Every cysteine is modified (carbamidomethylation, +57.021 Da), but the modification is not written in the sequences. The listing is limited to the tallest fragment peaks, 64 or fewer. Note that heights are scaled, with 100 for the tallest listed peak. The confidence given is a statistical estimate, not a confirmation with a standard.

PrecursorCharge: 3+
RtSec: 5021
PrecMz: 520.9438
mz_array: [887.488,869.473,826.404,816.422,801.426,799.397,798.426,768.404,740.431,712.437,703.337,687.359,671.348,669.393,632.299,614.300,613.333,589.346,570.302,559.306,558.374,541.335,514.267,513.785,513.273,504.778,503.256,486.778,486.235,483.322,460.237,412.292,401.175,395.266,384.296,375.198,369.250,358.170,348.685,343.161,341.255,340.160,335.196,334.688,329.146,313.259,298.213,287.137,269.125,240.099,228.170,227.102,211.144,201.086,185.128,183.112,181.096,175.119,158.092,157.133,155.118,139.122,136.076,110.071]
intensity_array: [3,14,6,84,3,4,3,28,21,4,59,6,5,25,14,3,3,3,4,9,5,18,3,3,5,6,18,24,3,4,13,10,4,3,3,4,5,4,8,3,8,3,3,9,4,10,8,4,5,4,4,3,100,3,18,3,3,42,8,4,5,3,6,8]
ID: (me2)-SDVQVHVPTFTFR, speculative
Observed mass: 1559.810 Da
Labelled peaks:
m/z 110.071: imm. H
m/z 158.092: y1-NH3
m/z 175.119: y1
m/z 570.302: y4
m/z 671.348: y5
m/z 768.404: y6

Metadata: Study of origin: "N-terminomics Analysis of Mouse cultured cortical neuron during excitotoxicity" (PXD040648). Biological source: Mus musculus. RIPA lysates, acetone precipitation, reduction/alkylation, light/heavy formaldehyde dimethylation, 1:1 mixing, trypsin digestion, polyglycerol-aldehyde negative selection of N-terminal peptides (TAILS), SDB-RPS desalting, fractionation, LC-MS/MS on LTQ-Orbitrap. Sample conditions: strain: C57BL/6; material: primary cortical neurons (embryonic, 7 days in vitro); medium: neurobasal medium with B27; extract: N-terminal peptide enrichment (TAILS); fraction: fraction 1. The protein sample was treated with trypsin for digestion. Recorded with HCD fragmentation (instrument: LTQ Orbitrap).